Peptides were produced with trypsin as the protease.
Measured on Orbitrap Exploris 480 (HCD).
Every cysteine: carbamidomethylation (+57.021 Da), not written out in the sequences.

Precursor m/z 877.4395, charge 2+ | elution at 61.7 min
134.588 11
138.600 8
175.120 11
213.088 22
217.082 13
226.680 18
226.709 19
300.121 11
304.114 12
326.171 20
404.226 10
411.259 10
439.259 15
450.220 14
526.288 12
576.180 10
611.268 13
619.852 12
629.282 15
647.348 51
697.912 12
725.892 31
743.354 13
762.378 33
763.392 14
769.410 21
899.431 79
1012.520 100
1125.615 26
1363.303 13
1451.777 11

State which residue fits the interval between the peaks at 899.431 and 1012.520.
Subtraction gives 113.089, which matches the residue mass of leucine or isoleucine (L/I) (113.084).

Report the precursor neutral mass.
Mass (neutral) 1752.864 Da, computed as (m/z − 1.00728) × 2.

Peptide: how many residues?
Residue count: 17.

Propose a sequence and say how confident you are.
#1 SESPDLILHDSGVSAAR 99%

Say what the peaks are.
y10	1012.520
y9	899.431
y7	647.348
y8	762.378
y14^2+	725.892
y11	1125.615
internal PD	213.088
y15^2+	769.410
internal PDL	326.171
internal PDLI	439.259
b6	629.282
y9^2+	450.220
b6-H2O	611.268
b2	217.082
y12^2+	619.852
b3	304.114
y1	175.120
internal SPD	300.121
y4	404.226

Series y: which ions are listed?
y1, y4, y7, y8, y9, y10, y11, y12, y14 and y15.

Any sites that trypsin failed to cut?
No site was missed.